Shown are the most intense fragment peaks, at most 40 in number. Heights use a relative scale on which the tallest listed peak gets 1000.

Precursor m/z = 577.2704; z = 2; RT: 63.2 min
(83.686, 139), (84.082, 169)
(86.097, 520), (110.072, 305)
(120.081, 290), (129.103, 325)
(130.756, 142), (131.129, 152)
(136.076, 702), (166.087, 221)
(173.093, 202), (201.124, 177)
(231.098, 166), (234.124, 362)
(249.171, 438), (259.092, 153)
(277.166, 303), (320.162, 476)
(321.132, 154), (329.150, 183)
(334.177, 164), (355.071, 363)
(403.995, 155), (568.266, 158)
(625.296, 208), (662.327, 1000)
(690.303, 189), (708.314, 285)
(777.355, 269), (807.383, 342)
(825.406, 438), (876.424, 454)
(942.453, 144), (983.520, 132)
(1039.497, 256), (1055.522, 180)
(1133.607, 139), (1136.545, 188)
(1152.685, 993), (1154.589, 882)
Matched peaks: y1 +F at 166.087, y2 +Y at 329.150, b2 +EE at 259.092, b7 at 825.406, b6-H2O at 708.314, b7-H2O at 807.383, a2 at 231.098, precursor-H2O++ at 568.266, K-NH3 immonium at 84.082, H immonium at 110.072, F immonium at 120.081, Y immonium at 136.076
Candidates, best first: {"EEAMKHVYF": "90%"}
Modified residues: none; Monoisotopic mass: 1152.5274 Da; Mass error: -1.0 ppm; Matched intensity: 27%; Backbone bonds with an ion: 3 of 8; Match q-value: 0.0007; Protein: Cyclin-dependent kinase 17 (CDK17, Q00537); Protein positions: 465-473; Organism: Homo sapiens; Order not shown by the fragments: A3-V7

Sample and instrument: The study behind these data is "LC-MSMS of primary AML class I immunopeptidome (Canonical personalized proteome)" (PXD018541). Species of origin: Homo sapiens. Experimental condition: material: xenograft tumor from NSG mouse; clinical group: acute myeloid leukemia; extract: MHC class I peptides. Sample preparation did not include digestion with a protease. Acquisition instrument: Q Exactive HF.